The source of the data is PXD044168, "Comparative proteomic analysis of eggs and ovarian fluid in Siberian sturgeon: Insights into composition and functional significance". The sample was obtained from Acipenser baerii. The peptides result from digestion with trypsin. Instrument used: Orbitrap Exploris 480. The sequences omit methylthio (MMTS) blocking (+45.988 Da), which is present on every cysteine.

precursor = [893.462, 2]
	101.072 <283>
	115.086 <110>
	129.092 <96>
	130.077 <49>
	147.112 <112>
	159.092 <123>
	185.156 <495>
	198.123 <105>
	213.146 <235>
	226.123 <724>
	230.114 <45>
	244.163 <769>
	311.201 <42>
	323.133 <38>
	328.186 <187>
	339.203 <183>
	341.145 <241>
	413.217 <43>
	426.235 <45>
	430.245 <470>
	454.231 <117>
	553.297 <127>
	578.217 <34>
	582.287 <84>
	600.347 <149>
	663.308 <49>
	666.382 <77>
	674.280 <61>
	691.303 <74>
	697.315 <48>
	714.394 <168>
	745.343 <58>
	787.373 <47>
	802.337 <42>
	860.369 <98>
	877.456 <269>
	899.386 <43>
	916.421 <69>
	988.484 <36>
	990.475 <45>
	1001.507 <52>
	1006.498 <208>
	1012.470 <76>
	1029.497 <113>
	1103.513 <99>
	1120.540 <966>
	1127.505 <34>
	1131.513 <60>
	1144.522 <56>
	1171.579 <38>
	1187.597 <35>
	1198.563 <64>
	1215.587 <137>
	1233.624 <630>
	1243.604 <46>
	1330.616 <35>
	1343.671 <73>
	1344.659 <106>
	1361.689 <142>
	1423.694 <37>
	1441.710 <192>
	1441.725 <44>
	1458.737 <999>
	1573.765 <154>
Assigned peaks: 147.112 [y(1)] | 244.163 [y(2)] | 430.245 [y(3)] | 600.347 [y(5)] | 714.394 [y(6)] | 877.456 [y(7)] | 1006.498 [y(8)] | 1120.540 [y(9)] | 1233.624 [y(10)] | 1361.689 [y(11)] | 1458.737 [y(12)] | 1573.765 [y(13)] | 328.186 [b(3)] | 553.297 [b(5)] | 666.382 [b(6)] | 1243.604 [b(11)] | 413.217 [y(3)-NH3] | 988.484 [y(8)-H2O] | 1103.513 [y(9)-NH3] | 1343.671 [y(11)-H2O] | 1344.659 [y(11)-NH3] | 1441.710 [y(12)-NH3] | 339.203 [internal PQI] | 341.145 [internal DPQ] | 454.231 [internal DPQI] | 582.287 [internal PQINE] | 101.072 [Imm-Q] | 159.092 [Imm-W]
Proposed peptides:
#1 IVDPQINEYNGIWPK (0.99)
Modified residues: none
Chemical formula: C83H124N20O24
Intensity explained: 67%
Bonds covered: 13 of 14
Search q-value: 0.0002